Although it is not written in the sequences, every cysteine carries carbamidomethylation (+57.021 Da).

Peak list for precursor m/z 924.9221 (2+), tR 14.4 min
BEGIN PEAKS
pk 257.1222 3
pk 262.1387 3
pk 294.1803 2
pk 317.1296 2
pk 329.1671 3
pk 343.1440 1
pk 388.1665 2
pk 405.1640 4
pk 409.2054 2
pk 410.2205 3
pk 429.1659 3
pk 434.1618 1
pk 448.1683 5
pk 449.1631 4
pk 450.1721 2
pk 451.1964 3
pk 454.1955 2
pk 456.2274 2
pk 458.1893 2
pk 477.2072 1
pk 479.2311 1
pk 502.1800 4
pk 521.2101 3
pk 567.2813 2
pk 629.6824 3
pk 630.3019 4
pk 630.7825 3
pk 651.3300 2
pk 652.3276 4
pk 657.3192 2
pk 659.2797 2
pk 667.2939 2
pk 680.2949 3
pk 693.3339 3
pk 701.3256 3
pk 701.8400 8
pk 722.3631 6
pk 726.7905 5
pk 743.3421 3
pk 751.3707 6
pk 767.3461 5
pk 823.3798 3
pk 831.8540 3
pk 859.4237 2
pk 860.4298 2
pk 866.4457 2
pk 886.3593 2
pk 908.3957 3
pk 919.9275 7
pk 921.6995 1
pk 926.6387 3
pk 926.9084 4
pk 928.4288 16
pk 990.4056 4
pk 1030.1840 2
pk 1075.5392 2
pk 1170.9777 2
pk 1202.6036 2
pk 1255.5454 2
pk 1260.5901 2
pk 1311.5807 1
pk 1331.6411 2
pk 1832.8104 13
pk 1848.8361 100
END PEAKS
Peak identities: 294.1803 -> y2 +FK, 409.2054 -> y3 +D, 651.3300 -> y5 +LE, 722.3631 -> y6 +A, 859.4237 -> y7 +H, 630.3019 -> y11^2, 701.3256 -> y13^2 +AA, 317.1296 -> b3 +NAM, 448.1683 -> b4 +M, 990.4056 -> b10, 1311.5807 -> b13 +HAL, 928.4288 -> y8-H2O, 823.3798 -> y15-H2O^2, 502.1800 -> b5-NH3, 886.3593 -> b9-NH3, 1848.8361 -> precursor, 860.4298 -> y7 iso1
Match: NAMMAAGQQSHALEDFK
Match confidence: strong, 90%
Formula: C77H121N23O26S2 | Monoisotopic mass: 1847.8295 Da | Precursor mass error: +0.1 ppm | Bonds covered: 9 of 16 | Protein: Tetratricopeptide repeat protein (Amuc_0965, B2UQR2) | Measured neutral mass: 1847.830 Da

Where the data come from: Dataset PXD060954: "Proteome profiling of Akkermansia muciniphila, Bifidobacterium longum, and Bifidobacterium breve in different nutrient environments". The specimen is from Akkermansia muciniphila ATCC BAA-835. Conditions of this sample: strain: ATCC BAA-835; treatment: monoculture; medium: BHI base medium; material: cell pellet; time: 24 h. The sample was digested using trypsin. The experiment used timsTOF Pro as its mass spectrometer.